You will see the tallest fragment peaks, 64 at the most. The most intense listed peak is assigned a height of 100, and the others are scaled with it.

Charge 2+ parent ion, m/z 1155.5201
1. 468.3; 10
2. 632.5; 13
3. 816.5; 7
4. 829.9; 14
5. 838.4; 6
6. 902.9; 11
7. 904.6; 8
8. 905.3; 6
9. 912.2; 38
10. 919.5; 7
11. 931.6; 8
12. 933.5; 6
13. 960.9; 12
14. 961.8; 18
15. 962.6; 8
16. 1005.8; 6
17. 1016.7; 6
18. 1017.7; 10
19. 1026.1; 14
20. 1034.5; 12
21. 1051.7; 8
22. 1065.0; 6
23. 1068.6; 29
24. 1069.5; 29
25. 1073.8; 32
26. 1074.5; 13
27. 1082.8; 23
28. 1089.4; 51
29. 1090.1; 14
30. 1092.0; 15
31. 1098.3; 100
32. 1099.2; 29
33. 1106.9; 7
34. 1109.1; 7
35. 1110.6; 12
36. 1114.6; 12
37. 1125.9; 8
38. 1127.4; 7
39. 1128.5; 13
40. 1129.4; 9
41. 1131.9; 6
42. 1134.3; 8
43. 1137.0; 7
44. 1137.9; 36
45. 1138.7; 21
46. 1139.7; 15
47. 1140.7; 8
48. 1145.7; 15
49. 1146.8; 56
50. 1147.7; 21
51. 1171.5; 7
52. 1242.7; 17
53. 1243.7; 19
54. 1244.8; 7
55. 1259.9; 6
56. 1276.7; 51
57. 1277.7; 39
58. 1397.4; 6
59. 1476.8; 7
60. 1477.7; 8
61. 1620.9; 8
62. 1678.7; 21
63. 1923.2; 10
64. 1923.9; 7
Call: DGSIDIC(cam)GTDHAPHSDEDKLK
Confidence: almost certain
Modifications: carbamidomethylation on C7
Theoretical neutral mass: 2309.0230 Da
Precursor error: +1.1 ppm
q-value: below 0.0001
Observed mass: 2309.026 Da
Peak labels: 632.5: y5 | 1068.6: y9 | 1139.7: y10 +A | 1276.7: y11 +H | 912.2: y16^2 | 1098.3: y20^2 | 919.5: b9 | 1034.5: b10 +D | 1171.5: b11 +H | 1242.7: b12 +A | 1476.8: b14 +PH | 1678.7: b16 +SD | 904.6: b17^2 +E | 1082.8: b20^2 +DKL | 816.5: y7-H2O | 1051.7: y9-NH3 | 1026.1: y18^2 or b19^2 | 1146.8: p-H2O^2 | 1140.7: y10 M+1 | 1277.7: y11 M+1

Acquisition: Sampled organism(s): Eubacterium limosum. The study asks which enzymes let the human gut acetogen Eubacterium limosum demethylate proline betaine to N-methyl proline. Cells grown on defined medium with proline betaine were profiled by proteomics, and the proteomes were compared with lactate-grown cells to find the proline betaine:tetrahydrofolate methyltransferase system. Experimental condition: strain: ATCC 8486; material: cells; medium: defined medium with 50 mM proline betaine; treatment: growth substrate proline betaine. The proteins had been digested by trypsin. Measured on Orbitrap Fusion. Low-resolution MS/MS; allow 0.5 m/z on fragment masses.